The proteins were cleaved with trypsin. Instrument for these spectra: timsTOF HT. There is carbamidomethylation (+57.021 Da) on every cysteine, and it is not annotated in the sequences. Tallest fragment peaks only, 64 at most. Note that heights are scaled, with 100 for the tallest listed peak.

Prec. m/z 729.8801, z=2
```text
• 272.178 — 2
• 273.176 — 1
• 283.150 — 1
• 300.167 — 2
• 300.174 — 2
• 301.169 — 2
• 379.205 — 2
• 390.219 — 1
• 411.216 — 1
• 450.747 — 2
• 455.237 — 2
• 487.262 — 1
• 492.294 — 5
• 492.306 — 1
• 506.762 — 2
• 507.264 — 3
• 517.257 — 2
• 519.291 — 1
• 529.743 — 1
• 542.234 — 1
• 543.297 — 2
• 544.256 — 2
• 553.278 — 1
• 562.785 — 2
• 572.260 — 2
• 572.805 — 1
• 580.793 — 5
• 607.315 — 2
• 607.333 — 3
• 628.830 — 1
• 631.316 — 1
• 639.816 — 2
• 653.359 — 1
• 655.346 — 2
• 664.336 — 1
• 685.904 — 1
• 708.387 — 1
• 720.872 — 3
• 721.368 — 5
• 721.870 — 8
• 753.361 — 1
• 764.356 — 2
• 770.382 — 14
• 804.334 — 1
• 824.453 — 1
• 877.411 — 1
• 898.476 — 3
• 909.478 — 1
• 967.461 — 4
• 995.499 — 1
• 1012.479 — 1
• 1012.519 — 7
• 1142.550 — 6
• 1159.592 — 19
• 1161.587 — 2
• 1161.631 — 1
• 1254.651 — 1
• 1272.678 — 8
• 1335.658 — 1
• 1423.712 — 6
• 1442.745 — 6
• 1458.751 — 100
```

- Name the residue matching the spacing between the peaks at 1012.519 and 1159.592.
  They sit 147.073 apart, and that matches phenylalanine (F) (residue mass 147.068).

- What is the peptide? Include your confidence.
  WLFNKYDLFGR, secure

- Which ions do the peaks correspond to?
  272.178	a2
300.174	b2
379.205	y3
492.294	y4
506.762	y8++
544.256	b4-NH3
553.278	internal-FNKY
607.315	y5
720.872	precursor-H2O++
721.368	precursor-NH3++
721.870	precursor-NH3++ isotope
753.361	y6-NH3
770.382	y6
898.476	y7
967.461	b7
995.499	y8-NH3
1012.519	y8
1142.550	y9-NH3
1159.592	y9
1254.651	y10-H2O
1272.678	y10
1458.751	precursor